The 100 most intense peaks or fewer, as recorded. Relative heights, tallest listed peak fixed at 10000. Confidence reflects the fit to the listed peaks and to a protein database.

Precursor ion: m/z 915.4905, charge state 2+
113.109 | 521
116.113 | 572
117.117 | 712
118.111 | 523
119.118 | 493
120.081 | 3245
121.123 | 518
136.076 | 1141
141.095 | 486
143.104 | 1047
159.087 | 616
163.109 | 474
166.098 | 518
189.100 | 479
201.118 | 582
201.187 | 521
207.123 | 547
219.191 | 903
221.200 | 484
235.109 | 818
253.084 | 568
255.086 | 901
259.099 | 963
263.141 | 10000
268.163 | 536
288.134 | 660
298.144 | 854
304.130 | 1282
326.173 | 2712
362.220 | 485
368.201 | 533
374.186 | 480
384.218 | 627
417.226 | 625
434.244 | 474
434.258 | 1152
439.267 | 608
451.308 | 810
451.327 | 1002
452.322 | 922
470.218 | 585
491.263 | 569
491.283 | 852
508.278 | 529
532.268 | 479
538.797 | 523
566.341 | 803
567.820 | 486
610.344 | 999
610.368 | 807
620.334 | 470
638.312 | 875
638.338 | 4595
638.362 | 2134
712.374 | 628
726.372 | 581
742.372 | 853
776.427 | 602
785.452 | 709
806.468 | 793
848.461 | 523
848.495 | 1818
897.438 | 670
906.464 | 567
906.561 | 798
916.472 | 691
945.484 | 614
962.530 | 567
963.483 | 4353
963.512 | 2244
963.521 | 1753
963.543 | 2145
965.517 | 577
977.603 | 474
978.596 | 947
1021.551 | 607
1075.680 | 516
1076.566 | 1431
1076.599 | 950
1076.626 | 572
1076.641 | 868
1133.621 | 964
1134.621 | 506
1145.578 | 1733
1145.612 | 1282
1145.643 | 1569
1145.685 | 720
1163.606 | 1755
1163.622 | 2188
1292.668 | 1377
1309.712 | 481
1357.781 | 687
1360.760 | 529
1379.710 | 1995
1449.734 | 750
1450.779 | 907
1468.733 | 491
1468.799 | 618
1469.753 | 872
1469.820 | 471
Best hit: (+304.21)-EGFPLDLSFSAVPF, probability 99%
Modified residues: an iTRAQ 8-plex tag on the N-terminus
Calculated monoisotopic mass: 1828.9554 Da
Error: +6.0 ppm
Explained intensity: 37%
Cleavages seen: 9 of 13
Protein: Kunitz-type trypsin inhibitor (Ahy_B09g095435, A0A444XDS8)
Observed mass: 1828.966 Da
Termini: one end was not made by the enzyme
Residues whose order the peaks leave open: P4-L5, F9-A11, P13-F14
Peak labels:
113.109,tag reporter
116.113,tag reporter
117.117,tag reporter
118.111,tag reporter
119.118,tag reporter
121.123,tag reporter
263.141,y2
326.173,internal PLD
434.258,b1
491.283,b2
610.344,a3
620.334,b3-H2O
638.338,b3
848.495,b5
906.464,prec-H2O(2+)
945.484,b6-H2O
963.512,b6
1076.599,b7
1145.612,b8-H2O
1163.622,b8
1292.668,b9-H2O
1379.710,b10-H2O
1450.779,b11-H2O
1468.799,b11

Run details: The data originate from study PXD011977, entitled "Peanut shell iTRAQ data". In terms of species, the sample is from Arachis hypogaea. Experimental condition: run type: fraction series; material: shell; extract: high-pH reversed-phase peptide fraction; itraq channels: mixed treatment conditions. Proteolytic enzyme: trypsin. Source instrument: TripleTOF 5600.